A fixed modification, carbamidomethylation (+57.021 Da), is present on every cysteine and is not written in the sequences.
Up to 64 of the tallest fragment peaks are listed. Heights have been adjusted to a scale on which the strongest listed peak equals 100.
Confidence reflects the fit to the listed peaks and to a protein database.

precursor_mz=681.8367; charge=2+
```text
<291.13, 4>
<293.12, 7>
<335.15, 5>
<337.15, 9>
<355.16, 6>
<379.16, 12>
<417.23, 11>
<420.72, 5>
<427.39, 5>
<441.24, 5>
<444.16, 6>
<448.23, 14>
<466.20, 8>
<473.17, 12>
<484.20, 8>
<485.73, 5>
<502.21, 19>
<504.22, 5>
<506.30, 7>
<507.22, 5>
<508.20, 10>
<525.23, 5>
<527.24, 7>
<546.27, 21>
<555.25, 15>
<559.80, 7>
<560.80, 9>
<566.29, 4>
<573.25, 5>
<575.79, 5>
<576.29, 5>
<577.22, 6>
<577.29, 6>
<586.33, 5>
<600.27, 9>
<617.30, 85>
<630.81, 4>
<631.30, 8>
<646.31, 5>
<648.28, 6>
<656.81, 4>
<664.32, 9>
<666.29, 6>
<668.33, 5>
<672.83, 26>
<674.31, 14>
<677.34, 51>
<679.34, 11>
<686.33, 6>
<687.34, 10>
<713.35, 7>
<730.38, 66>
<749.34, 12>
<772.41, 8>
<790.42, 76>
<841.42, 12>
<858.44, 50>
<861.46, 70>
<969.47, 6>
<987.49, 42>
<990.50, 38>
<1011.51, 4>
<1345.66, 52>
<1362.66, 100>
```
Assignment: EDKEALTQICR
How sure: firm
Mods: only the fixed ones | Formula: C55H95N17O21S | Calculated monoisotopic mass: 1361.6609 Da | Precursor error: -1.5 ppm | Explained intensity: 44% | Backbone bonds with an ion: 8 of 10 | Observed mass: 1361.659 Da | Stretches of unproven order: E1-D2, C10-R11
Peak annotations: precursor+ at 1362.66 | y6+ at 790.42 | y7+ at 861.46 | y5+ at 677.34 | y8+ at 990.50 | precursor-H2O++ at 672.83 | b4+ at 502.21 | b5-H2O+ at 555.25 | y3+ at 448.23 | y6-H2O+ at 772.41 | b4-H2O+ at 484.20 | y9++ at 559.80 | b6+ at 686.33 | b3-H2O+ at 355.16 | b6-H2O+ at 668.33 | y4+ at 576.29 | b5+ at 573.25 | y2+ at 335.15 | b9-NH3+ at 1011.51

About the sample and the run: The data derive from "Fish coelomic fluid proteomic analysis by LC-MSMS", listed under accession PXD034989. Proteins were proteolysed with trypsin. MS/MS acquired on timsTOF Pro.